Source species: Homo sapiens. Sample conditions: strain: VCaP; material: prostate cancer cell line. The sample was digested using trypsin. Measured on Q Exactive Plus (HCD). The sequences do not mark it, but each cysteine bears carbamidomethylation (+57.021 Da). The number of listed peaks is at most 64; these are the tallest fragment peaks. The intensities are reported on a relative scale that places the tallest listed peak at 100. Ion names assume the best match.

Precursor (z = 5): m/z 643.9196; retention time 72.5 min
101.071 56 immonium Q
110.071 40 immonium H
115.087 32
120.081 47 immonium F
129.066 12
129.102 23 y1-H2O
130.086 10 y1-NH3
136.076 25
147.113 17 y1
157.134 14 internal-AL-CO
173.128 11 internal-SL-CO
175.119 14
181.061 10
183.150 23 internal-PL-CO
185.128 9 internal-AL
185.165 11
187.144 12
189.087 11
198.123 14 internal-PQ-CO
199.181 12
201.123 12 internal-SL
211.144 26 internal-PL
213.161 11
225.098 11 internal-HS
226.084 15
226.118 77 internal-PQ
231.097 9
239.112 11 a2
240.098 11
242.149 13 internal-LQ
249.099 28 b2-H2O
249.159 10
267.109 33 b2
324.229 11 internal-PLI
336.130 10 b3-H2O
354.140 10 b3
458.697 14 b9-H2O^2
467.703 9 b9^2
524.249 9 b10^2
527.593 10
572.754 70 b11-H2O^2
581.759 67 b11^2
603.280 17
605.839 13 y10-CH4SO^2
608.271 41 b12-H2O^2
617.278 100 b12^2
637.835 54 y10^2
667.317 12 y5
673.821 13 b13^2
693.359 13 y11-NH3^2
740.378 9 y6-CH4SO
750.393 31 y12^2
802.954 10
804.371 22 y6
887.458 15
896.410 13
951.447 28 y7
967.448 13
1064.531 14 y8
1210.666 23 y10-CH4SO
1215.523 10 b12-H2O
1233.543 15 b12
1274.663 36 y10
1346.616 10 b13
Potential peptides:
  EHSSLGHADLDALQQNPQPLIFHMEM[Oxidation]LK	55%
  EHSSLGHADLDALQQNPQPLIFHM[Oxidation]EMLK	45%
The fragments leave the site open.
Observed mass: 3214.562 Da